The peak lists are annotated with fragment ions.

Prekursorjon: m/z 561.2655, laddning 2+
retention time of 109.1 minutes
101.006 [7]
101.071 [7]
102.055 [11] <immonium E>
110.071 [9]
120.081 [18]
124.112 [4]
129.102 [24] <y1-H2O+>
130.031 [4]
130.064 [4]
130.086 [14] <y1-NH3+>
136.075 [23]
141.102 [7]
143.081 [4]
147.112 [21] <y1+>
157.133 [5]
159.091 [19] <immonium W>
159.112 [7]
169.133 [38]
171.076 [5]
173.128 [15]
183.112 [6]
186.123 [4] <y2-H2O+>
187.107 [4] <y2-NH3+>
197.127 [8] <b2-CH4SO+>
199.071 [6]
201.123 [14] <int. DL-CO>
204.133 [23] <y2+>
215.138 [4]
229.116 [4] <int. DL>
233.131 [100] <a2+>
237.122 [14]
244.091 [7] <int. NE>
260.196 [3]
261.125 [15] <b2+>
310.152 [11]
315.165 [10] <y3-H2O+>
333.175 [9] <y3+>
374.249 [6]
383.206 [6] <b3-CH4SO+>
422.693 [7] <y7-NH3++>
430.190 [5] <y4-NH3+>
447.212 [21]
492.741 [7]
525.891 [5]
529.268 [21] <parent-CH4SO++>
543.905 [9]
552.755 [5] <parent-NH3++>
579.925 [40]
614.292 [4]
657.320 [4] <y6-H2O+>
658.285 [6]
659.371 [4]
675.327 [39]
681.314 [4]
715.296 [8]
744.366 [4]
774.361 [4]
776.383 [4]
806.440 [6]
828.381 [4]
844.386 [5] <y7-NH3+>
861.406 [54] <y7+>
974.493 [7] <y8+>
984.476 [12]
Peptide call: M(+15.99)LWDLNEGK
Reliability: 99%
Modifications: oxidation on M1
Calculated mass: 1120.5223 Da
Precursor mass error: -5.2 ppm
Protein match: Small ribosomal subunit protein RACK1 (RACK1, P63244)
Protein positions: 217-225
Residues the ladder does not order: W3-N6

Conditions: Species: Homo sapiens. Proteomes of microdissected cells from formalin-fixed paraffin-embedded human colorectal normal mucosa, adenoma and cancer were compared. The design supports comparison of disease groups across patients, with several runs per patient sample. Fragmentation method: HCD.